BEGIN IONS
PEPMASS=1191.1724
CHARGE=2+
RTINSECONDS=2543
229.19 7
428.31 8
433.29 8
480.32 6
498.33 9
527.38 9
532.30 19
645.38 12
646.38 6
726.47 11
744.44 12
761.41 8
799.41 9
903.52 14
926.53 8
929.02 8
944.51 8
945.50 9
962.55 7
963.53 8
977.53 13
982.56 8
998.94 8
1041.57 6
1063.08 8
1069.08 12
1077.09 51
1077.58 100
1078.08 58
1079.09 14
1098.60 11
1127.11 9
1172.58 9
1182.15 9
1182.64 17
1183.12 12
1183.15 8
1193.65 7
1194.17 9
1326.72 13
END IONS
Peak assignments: y2+ = 229.19; y4+ = 428.31; y5+ = 527.38; y22++ = 1127.11; b5+ = 532.30; b6+ = 645.38; b7+ = 744.44; b9+ = 944.51; b19++ = 977.53; b20++ = 1041.57; b21++ = 1077.58; y12-NH3+ = 1193.65; b9-H2O+ = 926.53; a4+ = 433.29; y7+ or b7-H2O+ = 726.47; prec-H2O++ = 1182.15; b6+ iso1 = 646.38
Top hit: EFALAIVEALNGKEVAAQVKAPL
ID confidence: strong
Alternatives: none close
Molecular formula: C109H181N27O32
Explained intensity: 44%
Bonds covered: 9 of 22
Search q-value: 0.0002
Measured neutral mass: 2380.330 Da

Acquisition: The sample was prepared from Homo sapiens. Sample conditions: material: neural retina; clinical group: healthy (no visual impairment). Digestion enzyme: chymotrypsin. MS instrument: timsTOF Pro 2. Fragment masses are of low resolution, good to about 0.5 m/z.